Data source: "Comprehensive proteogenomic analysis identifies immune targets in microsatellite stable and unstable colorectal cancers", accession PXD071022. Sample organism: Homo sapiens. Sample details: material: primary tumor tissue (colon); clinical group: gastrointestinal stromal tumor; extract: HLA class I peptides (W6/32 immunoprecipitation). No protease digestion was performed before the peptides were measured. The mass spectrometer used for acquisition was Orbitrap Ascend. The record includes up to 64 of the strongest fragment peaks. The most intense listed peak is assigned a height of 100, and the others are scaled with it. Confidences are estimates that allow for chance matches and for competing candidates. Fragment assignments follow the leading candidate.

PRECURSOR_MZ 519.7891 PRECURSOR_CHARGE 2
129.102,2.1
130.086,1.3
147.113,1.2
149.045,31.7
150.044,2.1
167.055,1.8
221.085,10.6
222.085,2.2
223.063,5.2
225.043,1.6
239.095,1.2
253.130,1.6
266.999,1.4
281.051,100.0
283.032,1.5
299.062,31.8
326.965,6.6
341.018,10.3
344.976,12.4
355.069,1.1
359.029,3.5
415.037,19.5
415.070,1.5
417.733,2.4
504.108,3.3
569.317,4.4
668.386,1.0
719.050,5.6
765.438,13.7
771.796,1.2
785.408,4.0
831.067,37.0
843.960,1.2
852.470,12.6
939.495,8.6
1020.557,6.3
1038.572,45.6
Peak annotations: 147.113 is y1; 569.317 is y4; 668.386 is y5; 765.438 is y6; 852.470 is y7; 939.495 is y8; 129.102 is y1-18; 130.086 is y1-17; 417.733 is y7-18(2+); 1038.572 is prec
Possible identities:
1. VSSPVHREK (90%)
Modified residues: none; Mass error: +1.8 ppm; Share of listed intensity explained: 23%; Neutral mass: 1037.564 Da